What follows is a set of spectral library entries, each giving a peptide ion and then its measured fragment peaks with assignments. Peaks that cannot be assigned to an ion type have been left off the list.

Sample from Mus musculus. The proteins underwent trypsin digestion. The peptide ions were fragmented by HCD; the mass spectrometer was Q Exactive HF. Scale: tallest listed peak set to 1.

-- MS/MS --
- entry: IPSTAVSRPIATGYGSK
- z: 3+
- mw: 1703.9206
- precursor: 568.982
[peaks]
m/z=129.1026, I=1.000 = y1-H2O
m/z=147.1130, I=0.881 = y1
m/z=136.0759, I=0.477 = immonium Y
m/z=130.0866, I=0.446 = y1-NH3
m/z=748.4022, I=0.360 = y15++ iso1
m/z=551.3201, I=0.300 = b6-H2O
m/z=291.1664, I=0.273 = y3
m/z=747.9002, I=0.262 = y15++
m/z=211.1443, I=0.200 = b2
m/z=183.1494, I=0.195 = a2
m/z=234.1451, I=0.183 = y2
m/z=704.8866, I=0.161 = y14++ iso1
m/z=893.4750, I=0.144 = y9
m/z=511.2523, I=0.126 = y5
m/z=280.1660, I=0.123 = b3-H2O
m/z=618.3406, I=0.114 = y12++
m/z=704.3839, I=0.102 = y14++
m/z=298.1763, I=0.098 = b3
m/z=653.8606, I=0.094 = y13++
m/z=454.2303, I=0.092 = y4
m/z=683.3397, I=0.083 = y7
m/z=699.3795, I=0.082 = b14-NH3++
m/z=612.3011, I=0.079 = y6
m/z=216.1344, I=0.067 = y2-H2O
Confidence: 99%

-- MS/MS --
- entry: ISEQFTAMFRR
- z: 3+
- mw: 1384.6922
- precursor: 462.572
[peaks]
m/z=120.0812, I=1.000 = immonium F
m/z=175.1193, I=0.536 = y1
m/z=173.1287, I=0.296 = a2
m/z=663.3406, I=0.244 = y5-NH3
m/z=189.0873, I=0.242 = int(SE-CO)
m/z=217.0822, I=0.226 = int(SE)
m/z=592.3030, I=0.194 = y4-NH3
m/z=764.3884, I=0.166 = y6-NH3
m/z=636.8114, I=0.146 = y10++
m/z=911.4604, I=0.144 = y7-NH3
m/z=528.7754, I=0.129 = y8++
m/z=593.2988, I=0.110 = y9++
m/z=345.1407, I=0.108 = int(SEQ)
m/z=173.0922, I=0.104 = int(TA)
m/z=201.1235, I=0.101 = b2
m/z=240.0978, I=0.091 = int(EQ-H2O)
m/z=781.4149, I=0.081 = y6
m/z=258.1087, I=0.069 = int(EQ)
m/z=276.1339, I=0.069 = int(QF)
m/z=327.1299, I=0.066 = int(SEQ-H2O)
m/z=464.7454, I=0.061 = y7++
m/z=112.0873, I=0.049 = immonium R-NH3
m/z=680.3678, I=0.048 = y5
m/z=609.3314, I=0.048 = y4
m/z=183.1131, I=0.046 = b2-H2O
m/z=478.2880, I=0.045 = y3
Confidence: 99%